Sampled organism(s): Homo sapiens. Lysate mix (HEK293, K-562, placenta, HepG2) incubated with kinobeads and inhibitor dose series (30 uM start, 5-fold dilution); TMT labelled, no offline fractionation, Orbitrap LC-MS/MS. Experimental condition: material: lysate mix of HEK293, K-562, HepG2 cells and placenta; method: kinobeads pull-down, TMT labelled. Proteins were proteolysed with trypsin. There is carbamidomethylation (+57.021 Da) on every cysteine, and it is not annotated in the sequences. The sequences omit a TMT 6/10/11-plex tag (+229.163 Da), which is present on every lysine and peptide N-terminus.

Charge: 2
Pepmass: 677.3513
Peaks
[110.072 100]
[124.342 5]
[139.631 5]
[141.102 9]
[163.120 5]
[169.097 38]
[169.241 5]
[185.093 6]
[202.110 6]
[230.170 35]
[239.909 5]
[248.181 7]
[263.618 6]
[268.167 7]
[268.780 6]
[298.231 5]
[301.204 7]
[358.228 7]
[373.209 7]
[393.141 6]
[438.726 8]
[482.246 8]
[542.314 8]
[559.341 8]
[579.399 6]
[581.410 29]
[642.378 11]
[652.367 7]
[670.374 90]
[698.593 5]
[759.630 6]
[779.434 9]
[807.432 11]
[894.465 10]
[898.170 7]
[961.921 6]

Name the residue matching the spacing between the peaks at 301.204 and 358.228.
Gap of 57.024 observed, consistent with residue mass 57.021 for glycine (G).

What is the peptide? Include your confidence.
AGPSQHSSPAVS
Assignment confidence: 0.99

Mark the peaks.
373.21 = y4; 301.20 = b1; 358.23 = b2; 542.31 = b4; 670.37 = b5; 807.43 = b6; 894.47 = b7; 652.37 = b5-H2O; 438.73 = b7-H2O++; 482.25 = b8-H2O++; 642.38 = a5; 779.43 = a6; 141.10 = int(PA-CO); 169.10 = int(PA); 185.09 = int(PS); 268.17 = int(PAV); 110.07 = immonium H; 230.17 = cleaved tag